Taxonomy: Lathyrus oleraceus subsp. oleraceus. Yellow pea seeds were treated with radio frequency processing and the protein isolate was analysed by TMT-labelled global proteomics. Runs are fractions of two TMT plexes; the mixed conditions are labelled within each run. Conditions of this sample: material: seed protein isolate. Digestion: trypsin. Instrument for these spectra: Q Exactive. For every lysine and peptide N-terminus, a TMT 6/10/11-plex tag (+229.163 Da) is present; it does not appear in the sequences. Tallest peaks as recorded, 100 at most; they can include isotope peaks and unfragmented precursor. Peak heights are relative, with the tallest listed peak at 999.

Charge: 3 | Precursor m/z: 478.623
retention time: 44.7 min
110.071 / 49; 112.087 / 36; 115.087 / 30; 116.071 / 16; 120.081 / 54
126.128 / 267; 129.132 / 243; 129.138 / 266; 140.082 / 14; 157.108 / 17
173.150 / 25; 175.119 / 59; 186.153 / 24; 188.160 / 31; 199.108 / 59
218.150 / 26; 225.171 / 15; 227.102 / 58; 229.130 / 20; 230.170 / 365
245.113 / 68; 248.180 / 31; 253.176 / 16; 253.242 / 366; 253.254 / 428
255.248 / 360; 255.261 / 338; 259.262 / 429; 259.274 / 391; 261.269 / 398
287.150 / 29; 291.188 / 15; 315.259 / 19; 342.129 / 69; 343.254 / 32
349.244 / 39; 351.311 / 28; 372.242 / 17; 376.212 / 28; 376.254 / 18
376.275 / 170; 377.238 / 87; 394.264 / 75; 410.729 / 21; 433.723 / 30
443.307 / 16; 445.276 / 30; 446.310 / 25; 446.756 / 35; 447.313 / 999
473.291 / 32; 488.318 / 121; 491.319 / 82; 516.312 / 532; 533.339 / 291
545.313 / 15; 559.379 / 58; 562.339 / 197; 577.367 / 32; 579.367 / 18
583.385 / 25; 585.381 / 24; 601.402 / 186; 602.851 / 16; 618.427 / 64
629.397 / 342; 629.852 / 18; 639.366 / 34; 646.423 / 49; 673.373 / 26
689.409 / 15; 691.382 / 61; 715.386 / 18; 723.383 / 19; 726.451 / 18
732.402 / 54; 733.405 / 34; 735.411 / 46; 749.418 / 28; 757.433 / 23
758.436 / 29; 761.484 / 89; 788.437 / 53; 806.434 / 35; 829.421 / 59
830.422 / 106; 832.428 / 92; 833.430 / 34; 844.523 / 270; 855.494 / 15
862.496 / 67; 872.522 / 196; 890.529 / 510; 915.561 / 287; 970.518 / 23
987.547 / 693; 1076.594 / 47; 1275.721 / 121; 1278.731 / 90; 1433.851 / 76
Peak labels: 112.087 imm R-NH3, 120.081 imm F, 126.128 reporter ion, 129.132 reporter ion, 129.138 reporter ion, 230.170 intact tag, 342.129 int PEN[Deamidated], 349.244 a1, 372.242 b4(2+), 376.275 y1, 377.238 b1, 447.313 y2, 516.312 b2-NH3, 533.339 b2, 545.313 y3-NH3, 562.339 y3, 618.427 a3, 629.397 b3-NH3, 646.423 b3, 673.373 y4-H2O, 691.382 y4, 726.451 b4-NH3, 788.437 y5, 844.523 a5, 855.494 b5-NH3, 872.522 b5, 970.518 b6-NH3, 987.547 b6, 1433.851 prec
Likeliest peptide: FRLPEN[Deamidated]AK, 99%
PTMs: deamidation on N6
Calculated mass: 1432.8444 Da
Matched intensity: 47%
Cleavages seen: 7 of 7
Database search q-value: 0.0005
Stretches of unproven order: none